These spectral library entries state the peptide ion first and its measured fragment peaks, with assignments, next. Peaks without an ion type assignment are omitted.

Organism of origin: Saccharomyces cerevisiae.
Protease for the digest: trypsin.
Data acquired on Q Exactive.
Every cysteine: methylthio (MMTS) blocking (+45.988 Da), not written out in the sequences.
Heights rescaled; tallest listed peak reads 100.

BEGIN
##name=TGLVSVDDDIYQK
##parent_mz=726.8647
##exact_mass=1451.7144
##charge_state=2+
productMz = 129.102 rel_int = 8 ion = y1-H2O
productMz = 130.086 rel_int = 5 ion = y1-NH3
productMz = 131.081 rel_int = 5 ion = a2
productMz = 136.076 rel_int = 7 ion = Y immonium
productMz = 147.113 rel_int = 9 ion = y1
productMz = 159.076 rel_int = 29 ion = b2
productMz = 159.112 rel_int = 5 ion = internal-VS-CO
productMz = 185.164 rel_int = 12 ion = internal-LV-CO
productMz = 187.107 rel_int = 8 ion = internal-VS
productMz = 213.159 rel_int = 5 ion = internal-LV
productMz = 244.166 rel_int = 5 ion = a3
productMz = 254.150 rel_int = 4 ion = b3-H2O
productMz = 257.160 rel_int = 6 ion = y2-H2O
productMz = 258.143 rel_int = 12 ion = y2-NH3
productMz = 272.160 rel_int = 100 ion = b3
productMz = 275.170 rel_int = 12 ion = y2
productMz = 292.129 rel_int = 10 ion = internal-YQ
productMz = 343.233 rel_int = 12 ion = a4
productMz = 346.088 rel_int = 8 ion = internal-DDD
productMz = 371.228 rel_int = 8 ion = b4
productMz = 438.233 rel_int = 36 ion = y3
productMz = 440.249 rel_int = 10 ion = b5-H2O
productMz = 458.260 rel_int = 4 ion = b5
productMz = 459.171 rel_int = 7 ion = internal-DDDI
productMz = 551.319 rel_int = 14 ion = y4
productMz = 666.344 rel_int = 10 ion = y5
productMz = 781.369 rel_int = 11 ion = y6
productMz = 896.397 rel_int = 31 ion = y7
productMz = 995.464 rel_int = 21 ion = y8
productMz = 1082.496 rel_int = 77 ion = y9
productMz = 1181.563 rel_int = 26 ion = y10
END
Conf.: 99%